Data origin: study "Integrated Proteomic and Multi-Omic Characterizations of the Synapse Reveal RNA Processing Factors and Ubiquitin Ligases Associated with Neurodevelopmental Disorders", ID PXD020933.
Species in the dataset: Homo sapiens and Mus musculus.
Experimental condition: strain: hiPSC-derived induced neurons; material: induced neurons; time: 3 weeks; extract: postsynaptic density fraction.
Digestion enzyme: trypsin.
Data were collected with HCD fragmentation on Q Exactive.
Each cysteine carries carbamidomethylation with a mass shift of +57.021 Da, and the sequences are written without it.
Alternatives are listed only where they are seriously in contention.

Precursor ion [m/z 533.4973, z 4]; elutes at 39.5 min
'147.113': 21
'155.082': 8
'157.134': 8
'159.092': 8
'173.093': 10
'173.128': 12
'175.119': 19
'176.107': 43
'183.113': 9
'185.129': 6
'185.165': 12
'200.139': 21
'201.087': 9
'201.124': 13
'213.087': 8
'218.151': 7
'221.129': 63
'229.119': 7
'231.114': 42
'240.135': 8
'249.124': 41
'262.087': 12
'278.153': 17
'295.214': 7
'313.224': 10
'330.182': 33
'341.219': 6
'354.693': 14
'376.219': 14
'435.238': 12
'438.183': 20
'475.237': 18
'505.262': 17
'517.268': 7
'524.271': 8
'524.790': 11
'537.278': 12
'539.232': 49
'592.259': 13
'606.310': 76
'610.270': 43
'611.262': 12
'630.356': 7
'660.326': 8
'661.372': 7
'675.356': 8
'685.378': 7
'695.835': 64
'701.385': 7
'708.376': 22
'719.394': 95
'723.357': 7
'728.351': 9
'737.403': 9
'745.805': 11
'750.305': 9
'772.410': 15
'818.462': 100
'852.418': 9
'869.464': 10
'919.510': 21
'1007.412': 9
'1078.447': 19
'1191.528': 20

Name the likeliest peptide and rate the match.
AKLAEQAERYDDMATCMK
Assignment confidence: very strong, 99%

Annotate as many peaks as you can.
147.113: y1
278.153: y2
438.183: y3
539.232: y4
610.270: y5
745.805: y12++
200.139: b2
313.224: b3
695.835: b12++
592.259: y5-H2O
183.113: b2-NH3
295.214: b3-H2O
Probably mixed in: FTVLTESAAK/2 at m/z 533.79, with y2 218.151, b2 249.124, y4 376.219, y5 505.262, y6 606.310, y7 719.394, y8 818.462, y9 919.510